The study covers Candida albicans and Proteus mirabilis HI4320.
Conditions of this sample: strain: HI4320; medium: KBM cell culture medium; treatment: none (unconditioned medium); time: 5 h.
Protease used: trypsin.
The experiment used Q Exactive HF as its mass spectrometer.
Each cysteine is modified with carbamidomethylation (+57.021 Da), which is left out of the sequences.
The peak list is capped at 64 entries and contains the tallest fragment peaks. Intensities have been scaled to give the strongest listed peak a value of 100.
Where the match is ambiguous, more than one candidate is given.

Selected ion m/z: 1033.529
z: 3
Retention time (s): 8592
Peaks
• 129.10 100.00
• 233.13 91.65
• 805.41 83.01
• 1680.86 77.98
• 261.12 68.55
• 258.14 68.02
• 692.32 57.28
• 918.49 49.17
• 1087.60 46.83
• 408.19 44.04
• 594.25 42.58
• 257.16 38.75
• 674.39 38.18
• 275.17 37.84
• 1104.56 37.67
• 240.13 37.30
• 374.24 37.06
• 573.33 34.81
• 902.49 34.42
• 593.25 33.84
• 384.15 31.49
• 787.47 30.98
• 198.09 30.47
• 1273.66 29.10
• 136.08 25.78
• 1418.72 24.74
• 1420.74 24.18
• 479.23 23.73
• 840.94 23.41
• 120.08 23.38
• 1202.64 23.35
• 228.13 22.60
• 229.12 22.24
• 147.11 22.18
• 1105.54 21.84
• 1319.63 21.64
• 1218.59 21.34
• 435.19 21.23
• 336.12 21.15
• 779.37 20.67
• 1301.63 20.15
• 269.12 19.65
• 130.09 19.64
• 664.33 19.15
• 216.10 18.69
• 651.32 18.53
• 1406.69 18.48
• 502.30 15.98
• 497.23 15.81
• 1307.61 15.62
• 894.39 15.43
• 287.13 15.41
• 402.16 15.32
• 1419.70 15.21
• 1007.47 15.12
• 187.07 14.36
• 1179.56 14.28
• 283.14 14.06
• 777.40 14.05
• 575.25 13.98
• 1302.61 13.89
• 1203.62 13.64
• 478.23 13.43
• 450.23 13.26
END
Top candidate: KEGYDVILDANTVPYFADGKDITAQVQK - 99%
Modifications: none; Formula: C139H216N34O46; Calculated mass: 3097.5608 Da; Share of listed intensity explained: 88%; Backbone bonds with an ion: 22 of 27; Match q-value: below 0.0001; Protein: Chaperone protein Skp (ompH, B4F261); Protein positions: 135-162; Species: Proteus mirabilis; Measured neutral mass: 3097.565 Da; Residues whose order the peaks leave open: K1-E2, G3-Y4, D9-A10, P14-Y15, G19-K20
Peak identities:
147.11 y1
275.17 y2
374.24 y3
502.30 y4
573.33 y5
674.39 y6
787.47 y7
902.49 y8
1087.60 y10
1202.64 y11
1273.66 y12
1420.74 y13
1680.86 y15
840.94 y15^2
258.14 b2
478.23 b4
593.25 b5
692.32 b6
805.41 b7
918.49 b8
1104.56 b10
1218.59 b11
1319.63 b12
1418.72 b13
129.10 y1-H2O
130.09 y1-NH3
257.16 y2-H2O
240.13 b2-H2O
575.25 b5-H2O
1301.63 b12-H2O
1302.61 b12-NH3
651.32 b12-H2O^2
450.23 a4
664.33 a6
187.07 internal EG
198.09 internal NT-H2O
216.10 internal NT
228.13 internal QV
229.12 internal LD
233.13 internal PY-CO
261.12 internal PY
269.12 internal ANT-H2O
287.13 internal ANT
336.12 internal GYD
402.16 internal DANT
408.19 internal PYF
435.19 internal GYDV
479.23 internal PYFA
594.25 internal PYFAD
120.08 immonium F
136.08 immonium Y